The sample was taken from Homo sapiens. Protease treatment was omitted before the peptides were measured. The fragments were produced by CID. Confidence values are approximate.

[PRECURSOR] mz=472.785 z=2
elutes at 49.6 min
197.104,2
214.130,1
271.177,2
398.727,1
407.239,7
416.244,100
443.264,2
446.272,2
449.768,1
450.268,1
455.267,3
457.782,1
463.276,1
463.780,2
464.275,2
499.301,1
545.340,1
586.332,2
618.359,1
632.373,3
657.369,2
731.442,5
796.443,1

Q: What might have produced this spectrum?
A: GRVSVSARI
Confidence: near certain
Competing matches: n/a

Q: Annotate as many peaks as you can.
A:
197.104 b2-NH3
214.130 b2
271.177 y2-NH3
398.727 b8-NH3++
407.239 b8++
446.272 y4
463.780 precursor-H2O++
464.275 precursor-NH3++
499.301 b5
545.340 y5
586.332 b6
632.373 y6
657.369 b7
731.442 y7
796.443 b8-NH3